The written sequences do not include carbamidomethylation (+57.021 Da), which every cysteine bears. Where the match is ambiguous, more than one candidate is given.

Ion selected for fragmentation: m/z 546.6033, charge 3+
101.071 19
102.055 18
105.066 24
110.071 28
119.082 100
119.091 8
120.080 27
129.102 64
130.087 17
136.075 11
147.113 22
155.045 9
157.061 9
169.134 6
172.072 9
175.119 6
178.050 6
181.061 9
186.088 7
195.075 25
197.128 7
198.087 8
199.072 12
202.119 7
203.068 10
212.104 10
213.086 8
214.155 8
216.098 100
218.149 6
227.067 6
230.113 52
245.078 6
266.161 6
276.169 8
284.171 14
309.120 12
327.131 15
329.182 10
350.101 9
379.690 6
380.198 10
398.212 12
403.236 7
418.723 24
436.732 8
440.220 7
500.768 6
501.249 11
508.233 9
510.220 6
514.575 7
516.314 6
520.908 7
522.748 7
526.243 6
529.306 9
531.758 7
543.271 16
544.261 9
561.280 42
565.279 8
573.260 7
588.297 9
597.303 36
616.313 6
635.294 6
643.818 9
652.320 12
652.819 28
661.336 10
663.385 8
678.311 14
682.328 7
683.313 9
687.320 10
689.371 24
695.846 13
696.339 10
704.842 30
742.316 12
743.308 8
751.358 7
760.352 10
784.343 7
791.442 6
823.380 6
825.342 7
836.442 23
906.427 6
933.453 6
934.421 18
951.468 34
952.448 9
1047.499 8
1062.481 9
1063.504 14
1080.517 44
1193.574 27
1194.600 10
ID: TQSQIEDFKYNHK (confidence 99%)
Modifications: none | Molecular formula: C72H108N20O24 | Monoisotopic mass: 1636.7845 Da | Backbone bonds with an ion: 11 of 12 | Protein: External NADH-ubiquinone oxidoreductase 1, mitochondrial (NDE1, P40215) | Protein positions: 482-494 | Neutral mass: 1636.788 Da
Fragment ions:
- 101.07: imm. Q
- 102.06: imm. E
- 110.07: imm. H
- 120.08: imm. F
- 129.10: y(1)-H2O
- 130.09: y(1)-NH3
- 136.08: imm. Y
- 147.11: y(1)
- 198.09: internal-QS-H2O
- 202.12: a(2)
- 212.10: b(2)-H2O
- 213.09: b(2)-NH3
- 216.10: internal-QS
- 227.07: internal-ED-H2O
- 230.11: b(2)
- 245.08: internal-ED
- 266.16: y(2)-H2O
- 276.17: internal-FK
- 284.17: y(2)
- 329.18: internal-SQI
- 398.21: y(3)
- 418.72: y(6) 2+
- 531.76: y(8)-H2O 2+
- 543.27: y(4)-H2O
- 544.26: y(4)-NH3
- 561.28: y(4)
- 588.30: y(9)-H2O 2+
- 597.30: y(9) 2+
- 652.32: y(10)-H2O 2+
- 652.82: y(10)-NH3 2+
- 661.34: y(10) 2+
- 687.32: b(6)
- 689.37: y(5)
- 695.85: y(11)-H2O 2+
- 696.34: y(11)-NH3 2+
- 704.84: y(11) 2+
- 760.35: y(12)-NH3 2+
- 784.34: b(7)-H2O
- 836.44: y(6)
- 933.45: y(7)-H2O
- 951.47: y(7)
- 1062.48: y(8)-H2O
- 1063.50: y(8)-NH3
- 1080.52: y(8)
- 1193.57: y(9)

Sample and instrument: The sample material stems from Saccharomyces cerevisiae. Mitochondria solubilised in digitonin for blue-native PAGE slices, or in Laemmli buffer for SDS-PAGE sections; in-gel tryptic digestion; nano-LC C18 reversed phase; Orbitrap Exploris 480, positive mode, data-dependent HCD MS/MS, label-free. Sample details: material: mitochondria. Protease: trypsin. MS used: Orbitrap Exploris 480.